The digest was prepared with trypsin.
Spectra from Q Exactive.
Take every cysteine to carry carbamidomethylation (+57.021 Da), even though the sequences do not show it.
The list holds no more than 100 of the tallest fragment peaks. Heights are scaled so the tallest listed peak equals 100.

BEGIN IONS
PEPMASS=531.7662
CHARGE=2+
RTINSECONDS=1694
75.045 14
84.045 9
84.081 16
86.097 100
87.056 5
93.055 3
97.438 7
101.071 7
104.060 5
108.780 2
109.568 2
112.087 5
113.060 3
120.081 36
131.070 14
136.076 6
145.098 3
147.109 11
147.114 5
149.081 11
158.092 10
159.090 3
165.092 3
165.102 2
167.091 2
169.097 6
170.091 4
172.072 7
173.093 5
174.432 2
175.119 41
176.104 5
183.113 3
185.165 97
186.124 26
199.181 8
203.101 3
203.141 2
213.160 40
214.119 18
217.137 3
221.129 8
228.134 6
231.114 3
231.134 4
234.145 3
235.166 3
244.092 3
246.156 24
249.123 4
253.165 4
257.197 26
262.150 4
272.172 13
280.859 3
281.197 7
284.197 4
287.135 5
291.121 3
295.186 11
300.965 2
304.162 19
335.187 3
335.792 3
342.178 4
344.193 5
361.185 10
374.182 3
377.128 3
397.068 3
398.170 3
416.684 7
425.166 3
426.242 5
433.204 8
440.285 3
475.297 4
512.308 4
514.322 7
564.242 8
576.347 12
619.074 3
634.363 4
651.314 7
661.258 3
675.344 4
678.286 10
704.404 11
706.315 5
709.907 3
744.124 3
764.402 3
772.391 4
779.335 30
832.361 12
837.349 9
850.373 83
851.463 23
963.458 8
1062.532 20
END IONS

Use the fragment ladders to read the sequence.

In neutral form, the 2+ precursor at m/z 531.7662 has a mass of 1061.518 Da.

Here is the y series, read from the C-terminus and starting from water plus a proton (19.018):
y1 175.119: +156.101 = R
y2 304.162: +129.043 = E
y3 433.204: +129.042 = E
y4 564.242: +131.038 = M
y5 678.286: +114.044 = N
y6 779.335: +101.049 = T
y7 850.373: +71.038 = A
y8 963.458: +113.085 = L/I
Mass difference, last y ion to MH+: 99.07 = V

b-ion ladder, read starting at the N-terminus, from a single proton (1.007):
b2 213.160: +212.153 = maybe L/I + V; order not shown
b3 284.197: +71.037 = A

The peptide assignment is VLATNMEER, for which the calculated mass is 1061.518 Da. The mass differences alone cannot distinguish L from I.

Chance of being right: 99%
Matched peaks: 84.045 (Imm-E-H2O) | 86.097 (Imm-L/I) | 87.056 (Imm-N) | 112.087 (Imm-R-NH3) | 145.098 (int(AT-CO)) | 158.092 (y1-NH3) | 173.093 (int(AT)) | 175.119 (y1) | 185.165 (a2) | 213.160 (b2) | 284.197 (b3) | 287.135 (y2-NH3) | 304.162 (y2) | 416.684 (y7-H2O++) | 433.204 (y3) | 564.242 (y4) | 661.258 (y5-NH3) | 678.286 (y5) | 779.335 (y6) | 832.361 (y7-H2O) | 850.373 (y7) | 963.458 (y8) | 1062.532 (parent)